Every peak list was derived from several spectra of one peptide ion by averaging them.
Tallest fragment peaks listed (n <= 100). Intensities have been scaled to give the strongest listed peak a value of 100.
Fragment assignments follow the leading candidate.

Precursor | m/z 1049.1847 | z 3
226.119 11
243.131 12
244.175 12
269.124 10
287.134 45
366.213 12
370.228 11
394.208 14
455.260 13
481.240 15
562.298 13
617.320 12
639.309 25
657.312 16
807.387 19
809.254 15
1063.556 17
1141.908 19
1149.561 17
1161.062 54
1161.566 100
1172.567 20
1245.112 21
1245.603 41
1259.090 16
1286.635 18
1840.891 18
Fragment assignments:
1149.561 → y13
1286.635 → y14 +H
1840.891 → y19
1161.062 → y25²⁺
1245.112 → y27²⁺ +PA
287.134 → b3 +ASQ
657.312 → b7
269.124 → b3-H2O
639.309 → b7-H2O
807.387 → b9-H2O
226.119 → int. PQ
243.131 → int. LE
394.208 → int. PGPAA
481.240 → int. PGPAAS
1161.566 → y25²⁺+i
1245.603 → y27²⁺+i
Putative peptide: ASQLEGAPAPGPAASPQTLDHSGATATGGASELK
Confidence: low, 60%

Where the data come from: Organism of origin: Mus musculus. Fragmentation | HCD.